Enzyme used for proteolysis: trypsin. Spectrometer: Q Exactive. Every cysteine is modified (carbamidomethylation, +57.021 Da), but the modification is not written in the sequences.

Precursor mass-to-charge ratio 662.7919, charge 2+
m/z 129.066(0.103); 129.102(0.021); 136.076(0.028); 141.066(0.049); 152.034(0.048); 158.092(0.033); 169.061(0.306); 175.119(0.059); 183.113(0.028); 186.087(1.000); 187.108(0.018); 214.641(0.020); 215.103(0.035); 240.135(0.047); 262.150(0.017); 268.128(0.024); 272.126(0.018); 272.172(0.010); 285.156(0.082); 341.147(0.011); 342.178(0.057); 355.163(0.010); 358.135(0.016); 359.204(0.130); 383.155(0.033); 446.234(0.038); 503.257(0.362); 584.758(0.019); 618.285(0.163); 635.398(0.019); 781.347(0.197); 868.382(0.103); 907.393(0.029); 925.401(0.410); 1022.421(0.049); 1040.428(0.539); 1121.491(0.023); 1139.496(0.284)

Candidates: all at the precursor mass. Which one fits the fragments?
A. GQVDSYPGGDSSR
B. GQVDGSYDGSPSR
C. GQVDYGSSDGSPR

B (GQVDGSYDGSPSR). The number of matched b and y ions is 7 for A, 13 for B and 9 for C.

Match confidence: high, 99%
Annotation: imm(Y) at 136.076, a2 at 158.092, b2-NH3 at 169.061, y1 at 175.119, b2 at 186.087, int VD-CO at 187.108, int VD at 215.103, y2 at 262.150, b3-NH3 at 268.128, int VDG at 272.126, b3 at 285.156, y3-NH3 at 342.178, y3 at 359.204, b4-NH3 at 383.155, y4 at 446.234, y5 at 503.257, y6 at 618.285, y7 at 781.347, y8 at 868.382, y9-H2O at 907.393, y9 at 925.401, y10-H2O at 1022.421, y10 at 1040.428, y11-H2O at 1121.491, y11 at 1139.496